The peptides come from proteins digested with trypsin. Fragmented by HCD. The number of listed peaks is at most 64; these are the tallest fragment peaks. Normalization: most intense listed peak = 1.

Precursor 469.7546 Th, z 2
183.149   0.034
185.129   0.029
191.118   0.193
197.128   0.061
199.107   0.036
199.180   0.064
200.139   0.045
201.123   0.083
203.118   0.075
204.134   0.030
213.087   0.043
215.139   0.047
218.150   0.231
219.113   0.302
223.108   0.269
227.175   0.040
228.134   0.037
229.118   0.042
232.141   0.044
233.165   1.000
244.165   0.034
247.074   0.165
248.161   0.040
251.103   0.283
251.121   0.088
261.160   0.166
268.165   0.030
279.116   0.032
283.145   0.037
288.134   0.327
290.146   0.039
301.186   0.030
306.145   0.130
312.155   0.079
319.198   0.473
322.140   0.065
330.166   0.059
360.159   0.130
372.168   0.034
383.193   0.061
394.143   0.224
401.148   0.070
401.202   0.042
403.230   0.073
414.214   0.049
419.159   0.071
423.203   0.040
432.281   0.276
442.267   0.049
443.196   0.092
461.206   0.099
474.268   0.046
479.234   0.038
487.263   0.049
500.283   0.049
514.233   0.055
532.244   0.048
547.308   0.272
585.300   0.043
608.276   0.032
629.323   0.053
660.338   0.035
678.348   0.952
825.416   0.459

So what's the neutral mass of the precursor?
The value is 937.495 Da, the product of (m/z − 1.00728) and 2.

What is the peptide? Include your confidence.
LFMDITAK - secure, 99%

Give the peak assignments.
* 197.128 = int. IT-H2O
* 200.139 = y2-H2O
* 201.123 = y2-NH3
* 215.139 = int. IT
* 218.150 = y2
* 229.118 = int. DI
* 233.165 = a2
* 247.074 = int. MD
* 251.121 = int. FM-CO
* 261.160 = b2
* 279.116 = int. FM
* 301.186 = y3-H2O
* 312.155 = int. DIT-H2O
* 319.198 = y3
* 330.166 = int. DIT
* 360.159 = int. MDI
* 394.143 = int. FMD
* 401.202 = int. DITA
* 432.281 = y4
* 461.206 = int. MDIT
* 547.308 = y5
* 660.338 = y6-H2O
* 678.348 = y6
* 825.416 = y7

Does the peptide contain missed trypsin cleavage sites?
It has none.

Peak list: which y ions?
y2, y3, y4, y5, y6 and y7.

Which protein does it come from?
Large ribosomal subunit protein bL9 (rplI, Q8KAM4), residues 132 to 139.

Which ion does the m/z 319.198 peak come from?
mz=319.198; ion=y3; description=the last 3 residues (TAK), charge 1+